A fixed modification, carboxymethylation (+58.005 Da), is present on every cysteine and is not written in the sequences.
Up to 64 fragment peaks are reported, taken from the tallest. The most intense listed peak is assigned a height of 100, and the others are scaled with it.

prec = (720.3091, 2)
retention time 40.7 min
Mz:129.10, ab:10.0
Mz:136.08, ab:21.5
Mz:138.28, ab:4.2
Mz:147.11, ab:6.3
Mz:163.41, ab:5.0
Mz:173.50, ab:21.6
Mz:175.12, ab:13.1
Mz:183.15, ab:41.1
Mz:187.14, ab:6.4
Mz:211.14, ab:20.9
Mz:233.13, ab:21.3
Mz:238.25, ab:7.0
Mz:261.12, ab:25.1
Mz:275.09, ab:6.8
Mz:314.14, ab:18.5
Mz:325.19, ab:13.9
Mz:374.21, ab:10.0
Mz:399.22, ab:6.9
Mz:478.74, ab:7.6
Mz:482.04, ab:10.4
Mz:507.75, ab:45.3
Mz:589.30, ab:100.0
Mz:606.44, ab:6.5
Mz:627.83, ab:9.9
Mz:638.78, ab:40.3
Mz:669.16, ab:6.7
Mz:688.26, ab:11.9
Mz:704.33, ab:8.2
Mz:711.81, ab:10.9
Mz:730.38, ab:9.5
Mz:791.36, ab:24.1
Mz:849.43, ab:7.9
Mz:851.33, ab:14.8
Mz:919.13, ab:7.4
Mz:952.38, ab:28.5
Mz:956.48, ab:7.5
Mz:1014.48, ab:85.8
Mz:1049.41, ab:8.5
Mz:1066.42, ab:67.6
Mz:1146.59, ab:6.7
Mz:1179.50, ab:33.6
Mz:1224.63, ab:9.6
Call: YPLNCSDPTSER (firm, 99%)
Theoretical neutral mass: 1438.6035 Da; Backbone bonds with an ion: 8 of 11; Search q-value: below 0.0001; Source protein: Tyrosine-protein phosphatase non-receptor type 6 (Ptpn6, P29351); Position in protein: 98-109; Neutral mass: 1438.604 Da
Annotation: imm. Y = 136.08, y1 = 175.12, internal PL-CO = 183.15, internal PL = 211.14, a2 = 233.13, b2 = 261.12, internal DPT = 314.14, internal PLN = 325.19, b3 = 374.21, y5 = 589.30, y11^2 = 638.78, internal PLNCSD = 688.26, y6 = 704.33, prec-NH3^2 = 711.81, y7 = 791.36, b7 = 851.33, y8 = 952.38, y9 = 1066.42, y10 = 1179.50

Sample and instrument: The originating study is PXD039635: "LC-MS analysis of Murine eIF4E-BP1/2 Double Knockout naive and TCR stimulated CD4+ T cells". Species sampled: Mus musculus. Protease for the digest: trypsin. For these measurements the instrument was Orbitrap Fusion.